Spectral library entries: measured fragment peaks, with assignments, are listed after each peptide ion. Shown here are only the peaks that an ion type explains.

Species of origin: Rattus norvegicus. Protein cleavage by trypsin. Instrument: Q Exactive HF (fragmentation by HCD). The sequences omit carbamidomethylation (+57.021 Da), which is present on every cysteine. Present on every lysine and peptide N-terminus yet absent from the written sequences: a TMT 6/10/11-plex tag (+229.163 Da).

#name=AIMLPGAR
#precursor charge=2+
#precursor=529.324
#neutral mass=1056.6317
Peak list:
112.087 | 14.0 <immonium R-NH3>
158.093 | 27.0 <y1-NH3>
175.119 | 86.9 <y1>
229.129 | 12.6 <y2-NH3>
230.171 | 100.0 <cleaved tag>
273.212 | 6.7 <a1>
301.209 | 6.8 <b1>
383.205 | 16.3 <y4-NH3>
400.229 | 9.4 <y4>
414.291 | 10.4 <b2>
545.334 | 18.9 <b3>
644.359 | 8.6 <y6>
658.418 | 25.1 <b4>
757.440 | 7.0 <y7>
Assignment confidence: 0.98